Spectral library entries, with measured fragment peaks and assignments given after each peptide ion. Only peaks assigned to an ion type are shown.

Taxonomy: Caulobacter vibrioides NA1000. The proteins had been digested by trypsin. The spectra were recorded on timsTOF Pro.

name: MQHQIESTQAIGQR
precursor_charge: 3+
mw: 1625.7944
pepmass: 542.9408
m_z: [360.200, 473.281, 672.377, 638.309, 525.221, 767.350, 610.316, 854.380, 655.350, 836.373, 773.430, 533.247, 937.414, 508.252, 989.501, 397.169, 750.328, 860.470, 303.173, 956.430, 418.690, 955.428, 536.933]
rel: [100, 80, 49, 47, 38, 38, 29, 28, 25, 18, 14, 11, 11, 10, 9, 9, 6, 6, 6, 6, 6, 5, 5]
ann: ["y3", "y4", "y6", "b5", "b4", "b6", "a5", "b7", "y6-NH3", "b7-H2O", "y7", "b9-H2O(2+)", "b8-H2O", "internal-HQIE", "y9", "b3", "b6-NH3", "y8", "y2", "b8 13C", "b7-H2O(2+)", "b8", "precursor-H2O(3+)"]
Confidence: 99%

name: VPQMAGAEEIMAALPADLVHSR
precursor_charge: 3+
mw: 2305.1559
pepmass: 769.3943
m_z: [894.477, 1026.498, 1299.610, 611.364, 913.412, 1157.537, 1149.629, 726.382, 1008.563, 1007.559, 876.486, 640.844, 1228.583, 262.154, 504.289, 797.440, 575.326, 655.312, 638.309, 1280.680, 397.212]
rel: [100, 14, 12, 8, 8, 7, 6, 6, 5, 4, 3, 3, 2, 2, 2, 2, 2, 2, 2, 2, 2]
ann: ["y8", "b10", "b13", "y5", "b9", "b11", "y11", "y6", "y9 13C", "y9", "y8-H2O", "y12(2+)", "b12", "y2", "y9(2+)", "y7", "y11(2+)", "b7", "b7-NH3", "y12", "internal-LPAD"]
Confidence: 95%